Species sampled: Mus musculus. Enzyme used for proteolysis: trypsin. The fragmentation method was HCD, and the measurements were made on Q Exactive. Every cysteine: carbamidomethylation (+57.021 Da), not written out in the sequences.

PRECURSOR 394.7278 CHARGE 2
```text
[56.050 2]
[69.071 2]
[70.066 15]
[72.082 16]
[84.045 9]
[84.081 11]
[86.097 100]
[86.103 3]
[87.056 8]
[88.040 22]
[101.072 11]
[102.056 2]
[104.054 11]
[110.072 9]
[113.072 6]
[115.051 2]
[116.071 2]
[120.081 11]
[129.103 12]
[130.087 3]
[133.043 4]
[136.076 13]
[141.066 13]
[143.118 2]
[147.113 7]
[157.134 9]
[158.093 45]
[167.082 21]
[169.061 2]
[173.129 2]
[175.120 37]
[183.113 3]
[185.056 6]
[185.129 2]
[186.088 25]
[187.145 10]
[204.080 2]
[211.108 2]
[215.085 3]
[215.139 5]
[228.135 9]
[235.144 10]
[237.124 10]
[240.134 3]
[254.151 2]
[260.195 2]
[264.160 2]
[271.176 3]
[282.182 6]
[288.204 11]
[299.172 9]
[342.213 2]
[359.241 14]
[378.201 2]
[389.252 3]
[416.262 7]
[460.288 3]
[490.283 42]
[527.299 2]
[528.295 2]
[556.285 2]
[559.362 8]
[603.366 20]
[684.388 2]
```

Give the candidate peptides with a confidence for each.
{"NAIMAIR": "98%"}

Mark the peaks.
86.10  imm(L/I)
87.06  a1
104.05  imm(M)
157.13  internal AI-CO
158.09  a2
169.06  b2-NH3
175.12  y1
185.13  internal AI
186.09  b2
271.18  a3
288.20  y2
299.17  b3
342.21  y3-NH3
359.24  y3
490.28  y4
603.37  y5

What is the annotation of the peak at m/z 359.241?
What appears at m/z 359.241 is y3, namely the last 3 residues (AIR), charge 1+.

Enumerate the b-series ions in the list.
b2 and b3.

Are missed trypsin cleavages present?
There are none.